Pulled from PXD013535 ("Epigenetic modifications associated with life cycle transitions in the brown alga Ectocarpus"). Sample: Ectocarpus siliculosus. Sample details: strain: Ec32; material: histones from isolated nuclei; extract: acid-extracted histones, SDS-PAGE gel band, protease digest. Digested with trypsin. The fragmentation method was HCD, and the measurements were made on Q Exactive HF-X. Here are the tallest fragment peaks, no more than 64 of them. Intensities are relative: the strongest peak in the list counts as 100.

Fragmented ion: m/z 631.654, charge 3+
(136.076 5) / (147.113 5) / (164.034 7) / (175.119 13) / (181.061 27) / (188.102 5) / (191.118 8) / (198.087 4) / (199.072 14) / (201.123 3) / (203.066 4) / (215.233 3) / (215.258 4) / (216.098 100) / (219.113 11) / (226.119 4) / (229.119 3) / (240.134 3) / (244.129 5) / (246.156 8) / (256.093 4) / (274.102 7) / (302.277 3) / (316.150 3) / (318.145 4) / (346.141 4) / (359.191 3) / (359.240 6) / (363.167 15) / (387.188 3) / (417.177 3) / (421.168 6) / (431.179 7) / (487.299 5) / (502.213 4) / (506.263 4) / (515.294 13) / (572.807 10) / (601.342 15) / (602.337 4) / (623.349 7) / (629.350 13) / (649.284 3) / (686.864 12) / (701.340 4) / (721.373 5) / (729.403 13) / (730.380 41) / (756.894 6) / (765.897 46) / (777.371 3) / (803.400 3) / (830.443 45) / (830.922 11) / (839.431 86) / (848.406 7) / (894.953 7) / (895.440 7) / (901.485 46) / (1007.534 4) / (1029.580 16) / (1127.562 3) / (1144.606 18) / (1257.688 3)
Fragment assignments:
175.119	y1
246.156	y2
359.240	y3
487.299	y4
601.342	y5
729.403	y6
830.443	y7
901.485	y8
1029.580	y9
515.294	y9^2
1144.606	y10
572.807	y10^2
1257.688	y11
629.350	y11^2
686.864	y12^2
730.380	y13^2
765.897	y14^2
839.431	y15^2
216.098	b2
363.167	b3
721.373	y13-H2O^2
756.894	y14-H2O^2
830.922	y15-NH3^2
894.953	y16-NH3^2
198.087	b2-H2O
199.072	b2-NH3
346.141	b3-NH3
417.177	b4-NH3
188.102	a2
191.118	internal FA-CO
201.123	internal DL-CO
203.066	internal SD
219.113	internal FA
229.119	internal DL
244.129	internal DK
256.093	internal ASD-H2O
274.102	internal ASD
316.150	internal SDL
387.188	internal ASDL
421.168	internal FASD
431.179	internal SDLD
Rank 1: SQFASDLDKATQNQLAR
Chance of being right: 99%
Mods: none
Calculated mass: 1891.9388 Da
Bonds covered: 15 of 16
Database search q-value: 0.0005
Protein match: ATP synthase subunit alpha, chloroplastic (atpA, D1J797)
Peptide ends: one end was not made by the enzyme